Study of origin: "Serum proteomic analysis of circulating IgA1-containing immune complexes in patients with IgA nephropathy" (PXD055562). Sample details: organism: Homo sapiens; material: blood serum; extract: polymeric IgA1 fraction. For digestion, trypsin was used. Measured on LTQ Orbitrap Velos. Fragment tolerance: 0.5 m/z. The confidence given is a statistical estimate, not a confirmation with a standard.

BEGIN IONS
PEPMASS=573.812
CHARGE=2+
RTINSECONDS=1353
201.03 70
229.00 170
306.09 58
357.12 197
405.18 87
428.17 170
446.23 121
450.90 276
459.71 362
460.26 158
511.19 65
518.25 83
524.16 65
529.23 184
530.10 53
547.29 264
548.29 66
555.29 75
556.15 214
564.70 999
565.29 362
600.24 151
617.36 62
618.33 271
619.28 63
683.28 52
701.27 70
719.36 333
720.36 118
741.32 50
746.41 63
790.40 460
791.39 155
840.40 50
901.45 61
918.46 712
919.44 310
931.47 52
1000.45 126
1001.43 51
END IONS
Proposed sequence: VEQATATWLK (prob. 99%)
PTMs: none
Elemental formula: C52H83N13O16
Calculated monoisotopic mass: 1145.6081 Da
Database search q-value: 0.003
Peptide ends: one end was not made by the enzyme
Residues whose order the peaks leave open: W8-L9
Labelled peaks:
- 446.23: y3
- 547.29: y4
- 618.33: y5
- 719.36: y6
- 790.40: y7
- 918.46: y8
- 459.71: y8++
- 524.16: y9++
- 229.00: b2
- 357.12: b3
- 428.17: b4
- 529.23: b5
- 600.24: b6
- 701.27: b7
- 1000.45: b9
- 901.45: y8-NH3
- 450.90: y8-H2O++
- 511.19: b5-H2O
- 683.28: b7-H2O
- 201.03: a2
- 564.70: parent-H2O++
- 530.10: b5 iso1
- 548.29: y4 iso1
- 619.28: y5 iso1
- 720.36: y6 iso1
- 791.39: y7 iso1
- 919.44: y8 iso1
- 1001.43: b9 iso1